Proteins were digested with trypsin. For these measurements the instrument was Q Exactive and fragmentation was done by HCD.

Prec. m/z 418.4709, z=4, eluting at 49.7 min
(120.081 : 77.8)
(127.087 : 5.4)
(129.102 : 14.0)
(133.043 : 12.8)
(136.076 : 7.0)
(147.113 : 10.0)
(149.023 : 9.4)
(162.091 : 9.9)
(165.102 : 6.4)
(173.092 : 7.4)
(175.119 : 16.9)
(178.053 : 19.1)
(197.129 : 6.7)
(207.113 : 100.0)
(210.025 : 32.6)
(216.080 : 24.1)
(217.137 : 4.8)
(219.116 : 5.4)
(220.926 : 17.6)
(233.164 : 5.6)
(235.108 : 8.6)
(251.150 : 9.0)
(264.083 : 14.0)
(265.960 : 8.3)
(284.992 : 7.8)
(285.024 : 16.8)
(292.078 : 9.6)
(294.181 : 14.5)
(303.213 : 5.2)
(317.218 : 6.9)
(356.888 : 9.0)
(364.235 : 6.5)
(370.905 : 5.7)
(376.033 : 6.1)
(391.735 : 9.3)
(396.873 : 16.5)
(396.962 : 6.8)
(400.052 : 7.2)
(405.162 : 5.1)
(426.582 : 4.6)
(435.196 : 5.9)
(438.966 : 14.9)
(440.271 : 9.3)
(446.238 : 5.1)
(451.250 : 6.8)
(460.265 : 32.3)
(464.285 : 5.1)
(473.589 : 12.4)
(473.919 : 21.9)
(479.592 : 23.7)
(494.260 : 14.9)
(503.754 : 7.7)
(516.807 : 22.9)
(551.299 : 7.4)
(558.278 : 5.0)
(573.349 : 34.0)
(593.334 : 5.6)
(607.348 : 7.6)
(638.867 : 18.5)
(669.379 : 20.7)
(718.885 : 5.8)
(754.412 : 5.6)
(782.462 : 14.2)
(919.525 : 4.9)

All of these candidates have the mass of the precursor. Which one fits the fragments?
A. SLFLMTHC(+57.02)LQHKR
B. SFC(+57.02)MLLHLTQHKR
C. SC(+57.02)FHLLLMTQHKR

B, that is, SFC(+57.02)MLLHLTQHKR.

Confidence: almost certain
Fragment assignments: 207.113 a2, 120.081 imm(F), 573.349 y9 2+, 460.265 y7 2+, 479.592 y11 3+, 516.807 y8 2+, 669.379 y5, 638.867 y10 2+, 175.119 y1, 782.462 y6, 264.083 internal C(+57.02)M-CO, 133.043 imm(C(cam)), 292.078 internal C(+57.02)M, 440.271 y3, 391.735 y6 2+, 251.150 internal LH, 235.108 b2, 364.235 internal LLH, 718.885 y11 2+, 303.213 y2, 405.162 internal C(+57.02)ML, 919.525 y7